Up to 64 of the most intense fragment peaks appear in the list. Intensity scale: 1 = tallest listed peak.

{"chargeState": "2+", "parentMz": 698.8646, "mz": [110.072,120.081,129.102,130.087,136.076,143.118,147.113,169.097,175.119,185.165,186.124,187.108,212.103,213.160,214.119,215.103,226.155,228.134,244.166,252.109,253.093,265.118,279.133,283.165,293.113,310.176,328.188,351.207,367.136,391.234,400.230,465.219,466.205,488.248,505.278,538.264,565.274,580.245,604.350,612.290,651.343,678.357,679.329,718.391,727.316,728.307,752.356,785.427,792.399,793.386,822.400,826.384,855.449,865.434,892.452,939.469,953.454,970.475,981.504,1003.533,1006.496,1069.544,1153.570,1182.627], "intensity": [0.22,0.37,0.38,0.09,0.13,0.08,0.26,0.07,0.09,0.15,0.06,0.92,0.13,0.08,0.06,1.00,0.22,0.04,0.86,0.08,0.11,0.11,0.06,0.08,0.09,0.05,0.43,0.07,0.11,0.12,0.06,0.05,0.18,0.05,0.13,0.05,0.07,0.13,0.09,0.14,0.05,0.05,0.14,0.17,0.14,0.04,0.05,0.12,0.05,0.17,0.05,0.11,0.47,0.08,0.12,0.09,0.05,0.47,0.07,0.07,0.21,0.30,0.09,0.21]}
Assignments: y1 +K (147.113); y2 +P (244.166); y3 +F (391.234); y4 +N (505.278); y5 +V (604.350); y6 +N (718.391); y7 +H (855.449); y8 +D (970.475); y9 +V (1069.544); y10 +L (1182.627); b2 +DV (215.103); b3 +L (328.188); b7 (793.386); b8 +V (892.452); b9 +N (1006.496); b10 +F (1153.570); y1-H2O (129.102); y1-NH3 (130.087); y2-H2O (226.155); y4-NH3 (488.248); y8-NH3 (953.454); b3-H2O (310.176); a2 (187.108); internal-VL-CO (185.165); internal-NV-CO (186.124); internal-VL (213.160); internal-NV (214.119); internal-HN (252.109); internal-DH (253.093); internal-DHN (367.136); internal-HNVN (465.219); internal-VDHN (466.205); Imm-H (110.072); Imm-F (120.081)
Candidates, best first:
1. DVLVDHNVNFPK 99%
Formula: C63H97N17O19
Calculated mass: 1395.7147 Da
Mass error: -0.0 ppm
Explained intensity: 77%
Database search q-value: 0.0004
Neutral mass: 1395.715 Da
Order taken from the database: D1-V2

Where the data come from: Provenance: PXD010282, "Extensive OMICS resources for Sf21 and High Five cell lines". The study's record names Spodoptera frugiperda and Trichoplusia ni. Sample conditions: strain: Sf21; material: cells; extract: tryptic peptides, high pH reversed-phase prefractionated; method: MaxQuant Andromeda peak list, HCD FTMS. Proteolysis was carried out with trypsin. Where isotope peaks gave a fragment's charge, it was converted to its singly charged m/z.